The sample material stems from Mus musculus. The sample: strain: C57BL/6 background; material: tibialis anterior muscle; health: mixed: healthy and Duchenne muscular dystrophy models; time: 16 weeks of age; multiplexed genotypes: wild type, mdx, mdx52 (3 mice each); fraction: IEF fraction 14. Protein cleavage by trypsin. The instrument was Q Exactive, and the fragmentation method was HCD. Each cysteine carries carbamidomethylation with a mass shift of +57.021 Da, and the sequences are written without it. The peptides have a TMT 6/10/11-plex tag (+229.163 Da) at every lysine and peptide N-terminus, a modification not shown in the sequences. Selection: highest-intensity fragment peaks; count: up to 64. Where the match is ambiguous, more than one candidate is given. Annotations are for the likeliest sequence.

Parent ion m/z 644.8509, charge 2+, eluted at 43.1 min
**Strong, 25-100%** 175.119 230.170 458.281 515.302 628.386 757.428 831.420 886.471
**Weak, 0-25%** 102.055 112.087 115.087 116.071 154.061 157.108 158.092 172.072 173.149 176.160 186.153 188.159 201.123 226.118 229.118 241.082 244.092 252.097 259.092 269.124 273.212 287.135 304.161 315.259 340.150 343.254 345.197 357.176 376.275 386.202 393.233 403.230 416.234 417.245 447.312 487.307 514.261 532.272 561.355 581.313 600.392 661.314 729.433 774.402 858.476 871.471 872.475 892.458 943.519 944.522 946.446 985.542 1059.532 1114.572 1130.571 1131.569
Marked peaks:
| m/z | ion |
|---|---|
| 102.055 | immonium E |
| 112.087 | immonium R-NH3 |
| 157.108 | y(1)-H2O |
| 158.092 | y(1)-NH3 |
| 175.119 | y(1) |
| 201.123 | int(EV-CO) |
| 229.118 | int(EV) |
| 230.170 | tag ion |
| 241.082 | int(EE-H2O) |
| 259.092 | int(EE) |
| 287.135 | y(2)-NH3 |
| 304.161 | y(2) |
| 315.259 | a(1) |
| 343.254 | b(1) |
| 386.202 | y(3)-NH3 |
| 403.230 | y(3) |
| 458.281 | b(2) |
| 487.307 | a(3) |
| 514.261 | y(4)-H2O |
| 515.302 | b(3) |
| 532.272 | y(4) |
| 600.392 | a(4) |
| 628.386 | b(4) |
| 661.314 | y(5) |
| 729.433 | a(5) |
| 757.428 | b(5) |
| 774.402 | y(6) |
| 831.420 | y(7) |
| 858.476 | a(6) |
| 886.471 | b(6) |
| 946.446 | y(8) |
| 985.542 | b(7) |
| 1114.572 | b(8) |
Proposed sequence: LDGIEEVER (high, 99%)
Modifications: only the fixed ones | Formula: C52[13C]4H94N13[15N]O20 | Precursor mass error: -0.1 ppm | Explained intensity: 72% | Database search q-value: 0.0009 | Protein match: Filamin-A-interacting protein 1 (Filip1, Q9CS72) | Location: 600-608 | Protein's organism: Mus musculus | Measured neutral mass: 1287.687 Da | Order taken from the database: none